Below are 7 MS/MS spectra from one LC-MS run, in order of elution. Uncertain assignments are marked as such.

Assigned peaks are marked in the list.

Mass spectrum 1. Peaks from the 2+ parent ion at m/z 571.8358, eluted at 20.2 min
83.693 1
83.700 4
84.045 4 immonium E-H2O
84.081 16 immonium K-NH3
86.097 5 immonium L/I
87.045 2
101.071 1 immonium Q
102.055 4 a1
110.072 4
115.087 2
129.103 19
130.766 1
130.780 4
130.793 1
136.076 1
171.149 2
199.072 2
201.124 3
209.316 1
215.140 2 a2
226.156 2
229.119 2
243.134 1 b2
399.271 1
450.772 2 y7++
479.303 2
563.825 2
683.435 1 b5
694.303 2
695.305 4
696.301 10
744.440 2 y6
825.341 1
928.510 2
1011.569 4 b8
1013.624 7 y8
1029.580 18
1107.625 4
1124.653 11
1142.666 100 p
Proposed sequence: ELRKRQAEL
P(correct): 90%
Mods: none
Mass error: +0.3 ppm
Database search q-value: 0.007
Taxon: Homo sapiens
Order not fixed by the main ion series: K4-R5, Q6-E8

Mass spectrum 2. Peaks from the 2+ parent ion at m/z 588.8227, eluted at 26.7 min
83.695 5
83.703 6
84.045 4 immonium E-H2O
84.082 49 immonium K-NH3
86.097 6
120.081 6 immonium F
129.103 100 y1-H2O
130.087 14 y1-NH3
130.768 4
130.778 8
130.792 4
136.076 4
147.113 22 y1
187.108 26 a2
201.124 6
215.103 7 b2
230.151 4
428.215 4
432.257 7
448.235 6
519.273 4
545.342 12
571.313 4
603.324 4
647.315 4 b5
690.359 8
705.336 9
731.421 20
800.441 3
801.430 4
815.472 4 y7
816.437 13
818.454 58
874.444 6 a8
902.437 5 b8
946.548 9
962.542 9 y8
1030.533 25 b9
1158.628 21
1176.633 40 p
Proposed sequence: DVFERPSAKK
P(correct): 95%
Mods: none
Mass error: +0.8 ppm
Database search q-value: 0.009
Taxon: Homo sapiens
Order not fixed by the main ion series: D1-V2, E4-R5, P6-A8
Likely also present: ETKSWIREK/2 at m/z 588.82, with 432.257 y3 | 545.342 y4 | 731.421 y5 | 818.454 y6 | 946.548 y7

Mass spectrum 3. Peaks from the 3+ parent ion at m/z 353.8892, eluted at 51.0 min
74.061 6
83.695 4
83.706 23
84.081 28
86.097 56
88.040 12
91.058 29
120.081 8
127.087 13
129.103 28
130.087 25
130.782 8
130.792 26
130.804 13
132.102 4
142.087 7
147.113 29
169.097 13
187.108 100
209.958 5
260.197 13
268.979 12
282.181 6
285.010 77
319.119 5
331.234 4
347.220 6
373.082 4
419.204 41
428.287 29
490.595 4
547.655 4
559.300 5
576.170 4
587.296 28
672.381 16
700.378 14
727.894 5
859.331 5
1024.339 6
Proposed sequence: unknown

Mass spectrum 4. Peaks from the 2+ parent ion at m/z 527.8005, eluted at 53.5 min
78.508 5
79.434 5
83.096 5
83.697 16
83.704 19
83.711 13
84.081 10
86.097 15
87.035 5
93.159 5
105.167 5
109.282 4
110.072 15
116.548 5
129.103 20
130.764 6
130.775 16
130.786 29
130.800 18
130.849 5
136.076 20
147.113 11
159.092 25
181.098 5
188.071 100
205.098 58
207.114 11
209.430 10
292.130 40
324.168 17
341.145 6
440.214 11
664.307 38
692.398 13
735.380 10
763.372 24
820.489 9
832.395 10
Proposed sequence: none found

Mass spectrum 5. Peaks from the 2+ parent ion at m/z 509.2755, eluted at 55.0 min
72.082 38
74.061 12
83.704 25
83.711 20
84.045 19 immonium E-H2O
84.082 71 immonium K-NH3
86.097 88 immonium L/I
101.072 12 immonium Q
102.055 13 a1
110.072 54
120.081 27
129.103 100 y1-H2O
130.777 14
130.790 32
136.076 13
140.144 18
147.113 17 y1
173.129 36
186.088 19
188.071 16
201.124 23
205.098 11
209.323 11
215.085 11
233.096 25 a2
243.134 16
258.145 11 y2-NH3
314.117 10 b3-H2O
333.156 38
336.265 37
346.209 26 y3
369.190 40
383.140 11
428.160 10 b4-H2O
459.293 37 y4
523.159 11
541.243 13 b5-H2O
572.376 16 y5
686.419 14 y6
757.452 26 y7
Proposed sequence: EMANILAQK
P(correct): 99%
Mods: none
Mass error: +3.9 ppm
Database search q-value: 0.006
Taxon: Homo sapiens
Order not fixed by the main ion series: E1-M2, A7-Q8

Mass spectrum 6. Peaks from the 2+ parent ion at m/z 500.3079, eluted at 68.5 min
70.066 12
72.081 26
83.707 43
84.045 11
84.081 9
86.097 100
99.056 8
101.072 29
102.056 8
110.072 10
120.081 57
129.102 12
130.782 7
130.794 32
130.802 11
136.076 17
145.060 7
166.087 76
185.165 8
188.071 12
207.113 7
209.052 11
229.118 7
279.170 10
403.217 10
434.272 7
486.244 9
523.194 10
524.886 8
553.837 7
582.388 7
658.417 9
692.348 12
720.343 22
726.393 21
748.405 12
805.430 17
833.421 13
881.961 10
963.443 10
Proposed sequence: not identified

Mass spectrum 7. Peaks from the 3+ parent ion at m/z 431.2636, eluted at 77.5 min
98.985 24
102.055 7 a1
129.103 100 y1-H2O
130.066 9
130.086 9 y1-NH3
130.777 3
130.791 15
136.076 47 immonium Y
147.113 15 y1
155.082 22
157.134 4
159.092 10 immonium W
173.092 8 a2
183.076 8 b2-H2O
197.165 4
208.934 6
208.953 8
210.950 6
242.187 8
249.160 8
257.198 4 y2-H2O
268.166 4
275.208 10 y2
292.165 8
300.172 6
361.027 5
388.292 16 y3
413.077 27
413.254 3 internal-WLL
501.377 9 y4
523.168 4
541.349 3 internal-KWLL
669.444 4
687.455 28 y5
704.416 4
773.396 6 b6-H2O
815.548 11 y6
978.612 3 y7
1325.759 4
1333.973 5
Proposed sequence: EALYKWLLKK
P(correct): 99%
Mods: none
Mass error: -0.8 ppm
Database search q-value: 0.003
Taxon: Homo sapiens
Order not fixed by the main ion series: E1-L3

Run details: The sample analysed here came from Homo sapiens. The study sought tumor-specific antigens for an anti-leukemia vaccine by deep profiling of MHC class I-presented peptides from primary acute myeloid leukemia samples of 19 patients. Immunopeptidomes were searched against personalized canonical proteomes derived from each patient's RNA sequencing. One patient sample was expanded as a xenograft tumor in immunodeficient mice. Sample details: material: leukemic blasts; clinical group: acute myeloid leukemia; extract: MHC class I peptides. Digestion: none; peptides measured without protease treatment. Mass spectrometer: Q Exactive HF.